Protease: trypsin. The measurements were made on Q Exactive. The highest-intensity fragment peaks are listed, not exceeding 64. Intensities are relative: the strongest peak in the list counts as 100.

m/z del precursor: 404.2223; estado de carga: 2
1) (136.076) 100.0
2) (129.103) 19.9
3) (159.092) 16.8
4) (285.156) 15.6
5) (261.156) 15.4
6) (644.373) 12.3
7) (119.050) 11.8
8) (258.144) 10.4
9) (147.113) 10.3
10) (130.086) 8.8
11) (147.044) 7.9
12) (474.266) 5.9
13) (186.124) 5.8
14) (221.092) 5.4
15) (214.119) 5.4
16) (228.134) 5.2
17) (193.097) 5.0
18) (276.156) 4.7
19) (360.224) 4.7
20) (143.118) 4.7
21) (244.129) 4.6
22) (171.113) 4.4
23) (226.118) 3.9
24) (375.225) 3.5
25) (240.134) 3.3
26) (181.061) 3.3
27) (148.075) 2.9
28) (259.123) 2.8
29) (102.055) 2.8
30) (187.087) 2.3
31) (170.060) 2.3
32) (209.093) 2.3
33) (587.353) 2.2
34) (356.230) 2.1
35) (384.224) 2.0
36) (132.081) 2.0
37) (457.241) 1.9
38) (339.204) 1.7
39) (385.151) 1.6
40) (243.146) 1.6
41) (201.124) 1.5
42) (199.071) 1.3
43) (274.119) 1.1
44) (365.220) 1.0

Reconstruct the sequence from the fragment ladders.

The uncharged mass of the precursor at m/z 404.2223 (2+) is 806.430 Da.

y series | from C-terminus | start H2O + H+ (19.018):
y1 147.113: +128.095 = K
y2 261.156: +114.043 = N
y3 360.224: +99.068 = V
y4 474.266: +114.042 = N
y5 587.353: +113.087 = L/I
y6 644.373: +57.020 = G
Mass difference, last y ion to MH+: 163.06 = Y

Assigned peptide YGLNVNK, theoretical mass 806.429 Da. The masses do not tell L from I, so that choice is not read from the ladders.

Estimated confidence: high, 99%
Fragment ions: immonium Y = 136.076 | y1-H2O = 129.103 | GLN internal = 285.156 | y2 = 261.156 | y6 = 644.373 | y1 = 147.113 | y1-NH3 = 130.086 | y4 = 474.266 | NV-CO internal = 186.124 | b2 = 221.092 | NV internal = 214.119 | LN internal = 228.134 | a2 = 193.097 | y3 = 360.224 | GL-CO internal = 143.118 | y2-NH3 = 244.129 | GL internal = 171.113 | y5 = 587.353 | GLNV internal = 384.224 | y4-NH3 = 457.241 | y2-H2O = 243.146